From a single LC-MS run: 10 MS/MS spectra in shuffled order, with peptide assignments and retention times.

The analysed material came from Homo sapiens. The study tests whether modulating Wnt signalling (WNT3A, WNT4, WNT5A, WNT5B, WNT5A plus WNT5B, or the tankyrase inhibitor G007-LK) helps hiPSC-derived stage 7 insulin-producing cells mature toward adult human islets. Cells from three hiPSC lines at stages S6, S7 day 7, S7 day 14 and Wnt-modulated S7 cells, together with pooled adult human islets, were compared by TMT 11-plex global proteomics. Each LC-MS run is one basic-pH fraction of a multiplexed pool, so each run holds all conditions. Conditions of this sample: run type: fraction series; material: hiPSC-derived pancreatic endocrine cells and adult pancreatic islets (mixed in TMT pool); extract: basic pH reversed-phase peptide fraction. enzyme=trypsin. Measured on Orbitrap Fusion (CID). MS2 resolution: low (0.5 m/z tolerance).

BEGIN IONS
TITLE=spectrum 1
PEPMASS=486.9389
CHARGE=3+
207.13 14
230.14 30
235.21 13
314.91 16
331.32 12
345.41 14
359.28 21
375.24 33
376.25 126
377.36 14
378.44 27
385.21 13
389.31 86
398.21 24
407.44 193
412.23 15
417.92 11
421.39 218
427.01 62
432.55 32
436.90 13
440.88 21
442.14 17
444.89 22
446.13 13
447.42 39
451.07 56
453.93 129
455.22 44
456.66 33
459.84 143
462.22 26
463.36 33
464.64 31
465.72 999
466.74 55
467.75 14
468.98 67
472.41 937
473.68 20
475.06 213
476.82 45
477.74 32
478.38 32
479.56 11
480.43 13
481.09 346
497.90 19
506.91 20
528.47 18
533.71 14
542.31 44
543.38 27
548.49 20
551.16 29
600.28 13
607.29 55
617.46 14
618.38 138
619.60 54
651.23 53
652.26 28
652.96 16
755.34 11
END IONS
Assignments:
- 376.25: y1
- 618.38: y3
- 378.44: y4++
- 607.29: b3
- 421.39: b5++
- 472.41: y2-NH3
- 481.09: precursor-H2O+++
- 377.36: y1 isotope
Matches: {"[+229.1629]-EM[+15.9949]TPHEIK[+229.1629]": "99%"}
RT (min): 19.1

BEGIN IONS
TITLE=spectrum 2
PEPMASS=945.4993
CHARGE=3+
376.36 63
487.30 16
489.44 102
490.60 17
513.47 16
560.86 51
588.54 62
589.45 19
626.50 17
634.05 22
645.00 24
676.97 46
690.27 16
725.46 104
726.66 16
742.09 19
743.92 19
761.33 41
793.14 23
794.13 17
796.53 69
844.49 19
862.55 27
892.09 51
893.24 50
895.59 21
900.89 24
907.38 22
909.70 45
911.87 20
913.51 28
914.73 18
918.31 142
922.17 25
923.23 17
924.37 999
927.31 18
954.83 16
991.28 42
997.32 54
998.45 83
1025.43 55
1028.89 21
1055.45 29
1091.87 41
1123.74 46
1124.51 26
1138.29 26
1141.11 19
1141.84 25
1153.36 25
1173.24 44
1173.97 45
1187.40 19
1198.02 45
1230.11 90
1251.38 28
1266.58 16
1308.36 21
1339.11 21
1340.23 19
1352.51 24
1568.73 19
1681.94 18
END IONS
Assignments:
- 376.36: y1
- 489.44: y2
- 588.54: y3
- 725.46: y4
- 796.53: y5
- 924.37: y6
- 1025.43: y7
- 634.05: y9++
- 1123.74: y18++
- 761.33: b5
- 862.55: b6
- 991.28: b7
- 1138.29: b8
- 1251.38: b9
- 1352.51: b10
- 676.97: b10++
- 1568.73: b12
- 1055.45: b17++
- 1230.11: b20++
- 913.51: y14-H2O++
- 490.60: y2 isotope
- 726.66: y4 isotope
Matches: {"[+229.1629]-TEETATEM[+15.9949]LTSELQTQAHVIK[+229.1629]": "99%"}
RT (min): 136.3

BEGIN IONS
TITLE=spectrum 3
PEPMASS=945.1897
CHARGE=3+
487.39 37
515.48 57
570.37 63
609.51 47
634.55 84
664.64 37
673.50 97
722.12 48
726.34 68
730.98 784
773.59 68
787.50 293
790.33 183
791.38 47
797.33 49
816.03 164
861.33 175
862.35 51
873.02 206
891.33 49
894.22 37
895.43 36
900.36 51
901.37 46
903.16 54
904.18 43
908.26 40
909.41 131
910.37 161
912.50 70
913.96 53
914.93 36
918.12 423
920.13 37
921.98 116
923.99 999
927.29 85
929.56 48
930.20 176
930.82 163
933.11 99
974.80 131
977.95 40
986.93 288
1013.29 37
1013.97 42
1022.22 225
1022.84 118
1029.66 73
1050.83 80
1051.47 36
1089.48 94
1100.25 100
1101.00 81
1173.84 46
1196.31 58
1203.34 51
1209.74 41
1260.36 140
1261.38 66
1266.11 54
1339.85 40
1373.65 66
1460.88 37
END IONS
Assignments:
- 487.39: y4
- 790.33: y7
- 861.33: y8
- 1089.48: y10
- 1260.36: y12
- 1373.65: y13
- 903.16: y17++
- 787.50: b3
- 1029.66: b5
- 515.48: b5++
- 609.51: b7++
- 673.50: b8++
- 1460.88: b9
- 730.98: b9++
- 816.03: b11++
- 873.02: b12++
- 930.20: b13++
- 986.93: b14++
- 1022.84: b15++
- 1050.83: b16++
- 1101.00: b17++
- 1209.74: b19++
- 1266.11: b20++
- 921.98: b13-NH3++ or b13-H2O++
- 791.38: y7 isotope
- 862.35: y8 isotope
- 1261.38: y12 isotope
Matches: {"[+229.1629]-TK[+229.1629]VIESTQDLGNDLAGVM[+15.9949]ALQR": "99%"}
RT (min): 139.4

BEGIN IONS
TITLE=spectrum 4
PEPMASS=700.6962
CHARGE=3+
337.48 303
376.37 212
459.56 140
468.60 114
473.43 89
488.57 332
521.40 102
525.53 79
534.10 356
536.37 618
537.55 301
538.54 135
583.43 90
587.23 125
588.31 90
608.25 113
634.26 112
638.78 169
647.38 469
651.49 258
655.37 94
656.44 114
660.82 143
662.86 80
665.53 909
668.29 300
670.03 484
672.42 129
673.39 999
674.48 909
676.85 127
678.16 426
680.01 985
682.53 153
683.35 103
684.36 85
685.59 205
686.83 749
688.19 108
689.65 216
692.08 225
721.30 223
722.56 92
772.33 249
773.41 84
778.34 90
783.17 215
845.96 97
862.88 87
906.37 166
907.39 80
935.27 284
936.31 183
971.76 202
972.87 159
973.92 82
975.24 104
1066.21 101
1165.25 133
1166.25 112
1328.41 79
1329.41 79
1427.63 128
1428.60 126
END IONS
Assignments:
- 376.37: y1
- 536.37: y2
- 673.39: y3
- 337.48: y3++
- 772.33: y4
- 935.27: y5
- 521.40: b2
- 608.25: b3
- 721.30: b4
- 778.34: b5
- 906.37: b6
- 534.10: b7++
- 583.43: b8++
- 1328.41: b9
- 1427.63: b10
- 783.17: b11++
- 862.88: b12++
- 655.37: y3-H2O
- 525.53: b7-NH3++
- 773.41: y4 isotope
- 907.39: b6 isotope
- 936.31: y5 isotope
- 1329.41: b9 isotope
- 1428.60: b10 isotope
Matches: {"[+229.1629]-YQSLGQC[+57.0215]VYVHC[+57.0215]K[+229.1629]": "99%"}
RT (min): 50.9

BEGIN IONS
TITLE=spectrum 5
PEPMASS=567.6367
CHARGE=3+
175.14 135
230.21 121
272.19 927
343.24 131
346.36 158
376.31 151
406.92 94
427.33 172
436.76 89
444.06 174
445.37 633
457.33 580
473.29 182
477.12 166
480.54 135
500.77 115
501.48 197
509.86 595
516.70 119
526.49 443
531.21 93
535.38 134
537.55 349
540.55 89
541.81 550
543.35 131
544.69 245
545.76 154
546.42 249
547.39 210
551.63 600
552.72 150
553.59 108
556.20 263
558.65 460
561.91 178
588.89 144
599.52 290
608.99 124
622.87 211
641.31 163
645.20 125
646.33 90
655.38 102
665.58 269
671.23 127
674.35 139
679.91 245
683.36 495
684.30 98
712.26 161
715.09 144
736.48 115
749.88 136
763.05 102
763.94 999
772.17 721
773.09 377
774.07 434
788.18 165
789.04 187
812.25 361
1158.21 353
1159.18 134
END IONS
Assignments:
- 175.14: y1
- 444.06: y3
- 543.35: y4
- 272.19: y4++
- 445.37: y7++
- 509.86: y8++
- 622.87: y10++
- 679.91: y11++
- 343.24: b1
- 457.33: b2
- 683.36: b4
- 812.25: b5
- 1158.21: b8
- 763.94: b11++
- 641.31: y5-NH3
- 561.91: precursor-H2O+++
- 684.30: b4 isotope
- 1159.18: b8 isotope
Matches: {"[+229.1629]-LNPEEC[+57.0215]ADVLRR": "99%"}
RT (min): 49.2

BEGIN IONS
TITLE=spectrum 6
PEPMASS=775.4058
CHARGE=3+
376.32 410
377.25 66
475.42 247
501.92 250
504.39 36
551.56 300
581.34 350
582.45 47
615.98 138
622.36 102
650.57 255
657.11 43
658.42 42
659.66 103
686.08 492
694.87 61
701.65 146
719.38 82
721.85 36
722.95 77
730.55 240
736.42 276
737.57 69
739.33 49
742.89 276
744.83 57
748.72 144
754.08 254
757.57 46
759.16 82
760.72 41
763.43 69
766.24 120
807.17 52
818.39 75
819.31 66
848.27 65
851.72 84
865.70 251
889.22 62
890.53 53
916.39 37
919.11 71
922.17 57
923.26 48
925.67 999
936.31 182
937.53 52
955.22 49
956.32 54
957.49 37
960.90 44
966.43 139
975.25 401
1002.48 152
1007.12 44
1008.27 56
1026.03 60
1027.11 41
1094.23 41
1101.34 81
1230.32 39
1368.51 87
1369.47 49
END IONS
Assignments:
- 376.32: y1
- 475.42: y2
- 622.36: y3
- 736.42: y4
- 504.39: y7++
- 377.25: b1
- 581.34: b3
- 1002.48: b7
- 501.92: b7++
- 551.56: b8++
- 615.98: b9++
- 659.66: b10++
- 694.87: b11++
- 730.55: b12++
- 925.67: b15++
- 975.25: b16++
- 719.38: y4-NH3
- 650.57: b10-H2O++
- 686.08: b11-H2O++
- 582.45: b3 isotope
- 737.57: y4 isotope
Matches: {"[+229.1629]-M[+15.9949]GFPPNIVESAAENM[+15.9949]VK[+229.1629]": "99%"}
RT (min): 129.2

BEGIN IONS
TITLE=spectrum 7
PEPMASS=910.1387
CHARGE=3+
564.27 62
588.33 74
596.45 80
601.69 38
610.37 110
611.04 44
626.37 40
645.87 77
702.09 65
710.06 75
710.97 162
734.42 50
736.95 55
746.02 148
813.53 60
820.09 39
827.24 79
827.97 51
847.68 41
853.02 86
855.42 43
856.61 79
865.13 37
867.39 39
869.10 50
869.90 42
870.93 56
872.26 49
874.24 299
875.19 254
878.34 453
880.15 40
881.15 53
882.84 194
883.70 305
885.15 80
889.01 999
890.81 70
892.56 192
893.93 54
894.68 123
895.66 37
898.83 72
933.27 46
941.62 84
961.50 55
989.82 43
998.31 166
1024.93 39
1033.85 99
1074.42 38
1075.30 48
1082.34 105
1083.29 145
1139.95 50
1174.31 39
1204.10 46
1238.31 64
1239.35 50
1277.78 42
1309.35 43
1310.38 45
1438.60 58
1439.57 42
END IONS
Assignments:
- 564.27: y4
- 734.42: y6
- 961.50: y8
- 1438.60: y12
- 881.15: y15++
- 626.37: b4
- 610.37: b9++
- 746.02: b12++
- 941.62: b15++
- 998.31: b16++
- 1033.85: b17++
- 1083.29: b18++
- 1204.10: b20++
- 1277.78: b21++
- 1439.57: y12 isotope
Matches: {"[+229.1629]-LALVNNNNHAEAYNNLAVLEM[+15.9949]R": "99%"}
RT (min): 129.5

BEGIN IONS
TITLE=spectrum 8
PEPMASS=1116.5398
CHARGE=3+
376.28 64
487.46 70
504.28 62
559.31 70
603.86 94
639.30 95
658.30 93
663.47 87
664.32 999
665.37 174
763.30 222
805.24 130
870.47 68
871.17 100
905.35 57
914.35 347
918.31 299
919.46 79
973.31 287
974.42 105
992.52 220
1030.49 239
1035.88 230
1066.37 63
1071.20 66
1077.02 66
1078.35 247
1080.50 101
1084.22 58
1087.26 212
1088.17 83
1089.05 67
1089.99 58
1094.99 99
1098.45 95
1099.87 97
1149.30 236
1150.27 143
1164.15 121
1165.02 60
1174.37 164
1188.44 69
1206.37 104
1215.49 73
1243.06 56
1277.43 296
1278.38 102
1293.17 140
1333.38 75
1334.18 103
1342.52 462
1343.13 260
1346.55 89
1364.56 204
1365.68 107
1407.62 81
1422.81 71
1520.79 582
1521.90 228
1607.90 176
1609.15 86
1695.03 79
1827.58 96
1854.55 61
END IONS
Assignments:
- 376.28: y1
- 504.28: y2
- 664.32: y3
- 763.30: y4
- 973.31: y6
- 1030.49: y7
- 1174.37: y9
- 1346.55: y11
- 871.17: y14++
- 1827.58: y15
- 914.35: y15++
- 1035.88: y18++
- 1071.20: y19++
- 1099.87: y20++
- 1215.49: y22++
- 559.31: b3
- 658.30: b4
- 805.24: b5
- 918.31: b6
- 1078.35: b7
- 1149.30: b8
- 1206.37: b9
- 603.86: b9++
- 1277.43: b10
- 639.30: b10++
- 1364.56: b11
- 1520.79: b13
- 1854.55: b16
- 1293.17: b24++
- 1342.52: b25++
- 1422.81: b26++
- 905.35: y15-H2O++
- 1188.44: b9-H2O
- 1333.38: b25-H2O++
- 992.52: y17++ or b17-H2O++
- 1087.26: b19++ or y8
- 665.37: y3 isotope
- 919.46: b6 isotope
- 974.42: y6 isotope
- 1150.27: b8 isotope
- 1278.38: b10 isotope
- 1365.68: b11 isotope
- 1521.90: b13 isotope
Matches: {"[+229.1629]-ITDVM[+15.9949]IC[+57.0215]AGASGVSSC[+57.0215]M[+15.9949]GDSGGPLVC[+57.0215]QK[+229.1629]": "90%"}
RT (min): 130.6

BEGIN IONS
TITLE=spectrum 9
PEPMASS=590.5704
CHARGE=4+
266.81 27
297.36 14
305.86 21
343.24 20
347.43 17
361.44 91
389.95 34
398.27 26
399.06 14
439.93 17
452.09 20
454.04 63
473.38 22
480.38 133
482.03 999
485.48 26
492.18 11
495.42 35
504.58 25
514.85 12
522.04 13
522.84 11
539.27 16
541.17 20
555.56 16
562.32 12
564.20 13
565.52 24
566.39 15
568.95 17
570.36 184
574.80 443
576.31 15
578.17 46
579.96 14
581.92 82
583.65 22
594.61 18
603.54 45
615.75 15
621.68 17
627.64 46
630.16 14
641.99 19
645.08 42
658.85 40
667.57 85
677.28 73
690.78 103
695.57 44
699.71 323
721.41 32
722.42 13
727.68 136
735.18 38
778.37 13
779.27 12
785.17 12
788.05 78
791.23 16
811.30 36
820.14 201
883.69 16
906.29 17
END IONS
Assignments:
- 266.81: y2++
- 482.03: y6++
- 603.54: y8++
- 727.68: y10++
- 820.14: y12++
- 480.38: b2
- 721.41: b4
- 361.44: b4++
- 389.95: b5++
- 699.71: b10++
- 565.52: a3
- 690.78: b10-H2O++ or b10-NH3++
- 722.42: b4 isotope
Matches: {"[+229.1629]-LHLQGQTM[+15.9949]QDPFGEK[+229.1629]R": "99%"}
RT (min): 50.8

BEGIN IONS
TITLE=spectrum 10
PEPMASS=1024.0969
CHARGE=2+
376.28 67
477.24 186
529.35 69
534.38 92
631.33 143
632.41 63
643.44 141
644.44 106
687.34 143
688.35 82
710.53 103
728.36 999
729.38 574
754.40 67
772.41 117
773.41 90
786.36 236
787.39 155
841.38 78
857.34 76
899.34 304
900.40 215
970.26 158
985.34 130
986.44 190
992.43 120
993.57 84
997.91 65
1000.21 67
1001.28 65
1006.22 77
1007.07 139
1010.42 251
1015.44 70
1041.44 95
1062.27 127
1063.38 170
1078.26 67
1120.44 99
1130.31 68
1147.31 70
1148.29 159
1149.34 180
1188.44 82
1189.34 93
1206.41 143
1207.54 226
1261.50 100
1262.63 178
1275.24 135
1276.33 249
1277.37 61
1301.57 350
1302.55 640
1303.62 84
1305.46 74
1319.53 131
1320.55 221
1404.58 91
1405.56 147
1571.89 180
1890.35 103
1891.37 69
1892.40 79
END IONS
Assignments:
- 376.28: y1
- 477.24: y2
- 534.38: y3
- 631.33: y4
- 728.36: y5
- 841.38: y6
- 1261.50: y10
- 529.35: b3
- 687.34: b5
- 786.36: b6
- 899.34: b7
- 1319.53: b11
- 1301.57: b11-H2O
- 632.41: y4 isotope
- 688.35: b5 isotope
- 729.38: y5 isotope
- 787.39: b6 isotope
- 900.40: b7 isotope
Matches: {"[+229.1629]-GLESAVIYGSLPPGTK[+229.1629]": "99%"}
RT (min): 136.1